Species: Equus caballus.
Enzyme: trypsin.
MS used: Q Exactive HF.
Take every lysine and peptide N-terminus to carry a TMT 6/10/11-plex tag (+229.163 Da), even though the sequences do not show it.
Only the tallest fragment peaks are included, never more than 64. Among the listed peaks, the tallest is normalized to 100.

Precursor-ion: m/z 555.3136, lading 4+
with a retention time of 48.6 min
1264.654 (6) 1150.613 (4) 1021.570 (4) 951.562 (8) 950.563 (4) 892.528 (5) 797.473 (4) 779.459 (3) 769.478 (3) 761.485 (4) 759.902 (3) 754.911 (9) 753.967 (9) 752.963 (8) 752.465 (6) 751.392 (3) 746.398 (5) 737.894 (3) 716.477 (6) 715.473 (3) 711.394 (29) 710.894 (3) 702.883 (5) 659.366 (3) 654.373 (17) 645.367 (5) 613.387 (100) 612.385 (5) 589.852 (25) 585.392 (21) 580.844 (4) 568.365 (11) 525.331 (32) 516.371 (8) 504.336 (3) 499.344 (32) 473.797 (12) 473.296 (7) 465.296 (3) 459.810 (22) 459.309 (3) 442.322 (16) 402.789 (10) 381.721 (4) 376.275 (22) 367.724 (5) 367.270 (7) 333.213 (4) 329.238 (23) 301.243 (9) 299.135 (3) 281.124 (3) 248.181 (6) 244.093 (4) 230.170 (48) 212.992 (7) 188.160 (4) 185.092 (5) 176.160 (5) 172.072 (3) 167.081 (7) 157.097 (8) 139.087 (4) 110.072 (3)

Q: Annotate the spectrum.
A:
int PS-CO: 157.097
int PS-H2O: 167.081
int GN: 172.072
int PS: 185.092
whole tag: 230.170
int NE: 244.093
int NPS-H2O: 281.124
int NPS: 299.135
a1: 301.243
b1: 329.238
y2(2+): 367.270
y1: 376.275
y3(2+): 402.789
b2: 442.322
y4(2+): 459.810
b3: 499.344
y5(2+): 525.331
y6-H2O(2+): 580.844
a4: 585.392
y6(2+): 589.852
b4: 613.387
y7-H2O(2+): 645.367
y7(2+): 654.373
y8-NH3(2+): 702.883
y8(2+): 711.394
y9-NH3(2+): 746.398
y9(2+): 754.911
a6: 769.478
b6-H2O: 779.459
b6: 797.473

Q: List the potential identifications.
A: VLGNPSNEEMNAKK (99%)

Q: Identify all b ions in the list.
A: b1, b2, b3, b4 and b6.

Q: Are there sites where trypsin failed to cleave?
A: Yes: after K13 (1 in all).

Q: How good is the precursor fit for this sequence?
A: Computed m/z 555.3172, giving -6.4 ppm error.

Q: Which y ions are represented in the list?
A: y1, y2, y3, y4, y5, y6, y7, y8 and y9.